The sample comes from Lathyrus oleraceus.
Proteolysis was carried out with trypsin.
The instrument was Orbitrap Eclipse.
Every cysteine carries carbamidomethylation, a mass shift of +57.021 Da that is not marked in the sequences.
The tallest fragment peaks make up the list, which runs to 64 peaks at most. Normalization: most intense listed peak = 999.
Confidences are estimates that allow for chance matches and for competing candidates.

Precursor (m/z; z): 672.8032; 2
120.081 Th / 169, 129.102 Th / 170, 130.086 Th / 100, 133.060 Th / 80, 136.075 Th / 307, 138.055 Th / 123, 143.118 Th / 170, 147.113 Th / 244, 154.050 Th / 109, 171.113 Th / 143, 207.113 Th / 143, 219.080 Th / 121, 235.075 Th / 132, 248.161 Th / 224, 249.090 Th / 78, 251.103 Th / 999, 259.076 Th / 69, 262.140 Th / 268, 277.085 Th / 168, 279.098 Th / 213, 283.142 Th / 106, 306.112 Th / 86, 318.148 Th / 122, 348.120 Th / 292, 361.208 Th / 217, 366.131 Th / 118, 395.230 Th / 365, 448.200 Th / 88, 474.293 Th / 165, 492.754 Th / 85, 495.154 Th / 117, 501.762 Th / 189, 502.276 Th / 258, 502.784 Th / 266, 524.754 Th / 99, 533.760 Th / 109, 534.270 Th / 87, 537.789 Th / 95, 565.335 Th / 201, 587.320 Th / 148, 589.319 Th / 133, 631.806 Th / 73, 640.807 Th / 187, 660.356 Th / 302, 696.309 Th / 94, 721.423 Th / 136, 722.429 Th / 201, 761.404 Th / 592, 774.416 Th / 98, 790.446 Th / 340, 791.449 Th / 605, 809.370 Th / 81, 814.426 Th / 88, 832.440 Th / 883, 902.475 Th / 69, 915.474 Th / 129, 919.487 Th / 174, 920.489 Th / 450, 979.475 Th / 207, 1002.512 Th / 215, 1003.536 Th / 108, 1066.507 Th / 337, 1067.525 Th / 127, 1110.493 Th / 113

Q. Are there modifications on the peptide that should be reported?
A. Yes. Modification(s): oxidation on M4.

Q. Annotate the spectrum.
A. 147.113 (y1), 262.140 (y2), 361.208 (y3), 474.293 (y4), 589.319 (y5), 660.356 (y6), 761.404 (y7), 832.440 (y8), 979.475 (y9), 1066.507 (y10), 533.760 (y10 2+), 279.098 (b2), 366.131 (b3), 129.102 (y1-H2O), 130.086 (y1-NH3), 814.426 (y8-H2O), 915.474 (y9-CH4SO), 1002.512 (y10-CH4SO), 501.762 (y10-CH4SO 2+), 524.754 (y10-H2O 2+), 348.120 (b3-H2O), 495.154 (b4-H2O), 251.103 (a2), 640.807 (p-CH4SO 2+), 219.080 (internal M(ox)A), 235.075 (internal SM(ox)), 306.112 (internal SM(ox)A), 136.075 (immonium Y)

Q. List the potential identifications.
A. {"DYSM(ox)ATADIVDK": "very high, 99%"}

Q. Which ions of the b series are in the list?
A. b2 and b3.

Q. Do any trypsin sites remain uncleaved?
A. Missed sites: 0.

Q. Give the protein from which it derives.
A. AAA+ ATPase domain-containing protein (KIW84_050337, A0A9D5A987, Pisum sativum), residues 646 to 657.

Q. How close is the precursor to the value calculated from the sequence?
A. From the calculated m/z, 672.8030, an error of +0.3 ppm follows.